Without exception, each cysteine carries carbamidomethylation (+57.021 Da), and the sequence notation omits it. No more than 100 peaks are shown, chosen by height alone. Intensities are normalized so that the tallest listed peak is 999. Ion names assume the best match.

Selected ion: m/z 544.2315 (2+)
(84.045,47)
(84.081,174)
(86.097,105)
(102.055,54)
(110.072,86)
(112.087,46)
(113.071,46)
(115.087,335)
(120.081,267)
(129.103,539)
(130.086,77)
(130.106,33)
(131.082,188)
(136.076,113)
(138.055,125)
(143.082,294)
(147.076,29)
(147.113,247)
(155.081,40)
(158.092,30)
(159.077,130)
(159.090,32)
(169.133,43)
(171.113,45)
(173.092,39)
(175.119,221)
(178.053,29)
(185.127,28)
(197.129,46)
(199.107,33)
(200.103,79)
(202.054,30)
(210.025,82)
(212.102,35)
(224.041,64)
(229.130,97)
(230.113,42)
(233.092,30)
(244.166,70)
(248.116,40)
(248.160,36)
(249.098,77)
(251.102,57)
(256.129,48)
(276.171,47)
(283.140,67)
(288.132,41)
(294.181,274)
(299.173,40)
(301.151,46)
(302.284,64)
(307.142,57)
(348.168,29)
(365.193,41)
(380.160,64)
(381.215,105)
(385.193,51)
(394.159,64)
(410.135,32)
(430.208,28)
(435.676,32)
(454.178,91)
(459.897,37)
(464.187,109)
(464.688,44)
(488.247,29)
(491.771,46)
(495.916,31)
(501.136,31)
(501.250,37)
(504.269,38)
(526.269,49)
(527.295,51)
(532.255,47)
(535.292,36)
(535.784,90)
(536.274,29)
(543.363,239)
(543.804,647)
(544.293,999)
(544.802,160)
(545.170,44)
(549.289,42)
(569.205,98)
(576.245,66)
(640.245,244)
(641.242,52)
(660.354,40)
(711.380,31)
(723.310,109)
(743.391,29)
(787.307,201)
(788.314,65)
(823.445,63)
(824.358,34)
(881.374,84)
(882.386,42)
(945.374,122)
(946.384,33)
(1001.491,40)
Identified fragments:
y1 147.11
y2 307.14
y3 454.18
y4 569.21
y5 640.25
y6 787.31
y6^2 394.16
y8 945.37
b2 143.08
b3 200.10
b4 301.15
y1-H2O 129.10
y1-NH3 130.09
y5-CH4SO 576.25
y6-CH4SO 723.31
y7-CH4SO 824.36
y7-H2O^2 435.68
y8-CH4SO 881.37
y8-H2O^2 464.19
b4-H2O 283.14
b5-H2O 430.21
b6-H2O 501.25
a2 115.09
internal AGT-H2O 212.10
internal AGT 230.11
K-NH3 immonium 84.08
F immonium 120.08
y1-H2O M+1 130.11
y8-H2O^2 M+1 464.69
y6 M+1 788.31
y8 M+1 946.38
Suggested sequence: AAGTFADM[+15.9949]CK
Probability correct: 0.99
PTMs: oxidation on M8 | Chemical formula: C44H70N12O16S2 | Theoretical neutral mass: 1086.4474 Da | Explained intensity: 39% | Cleavages seen: 8 of 9 | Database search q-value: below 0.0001 | Source protein: Uncharacterized protein (Esi_0035_0155, D7FYY7) | Position in protein: 80-89 | Taxon: Ectocarpus siliculosus | Precursor neutral mass: 1086.448 Da

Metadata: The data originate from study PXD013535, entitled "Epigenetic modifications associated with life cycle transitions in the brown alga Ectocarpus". Species sampled: Ectocarpus siliculosus. Recorded for this sample: strain: Ec32; material: histones from isolated nuclei; extract: acid-extracted histones, SDS-PAGE gel band, protease digest. Protein digestion was performed with trypsin. Instrument used: Q Exactive HF-X. Fragmentation used: HCD.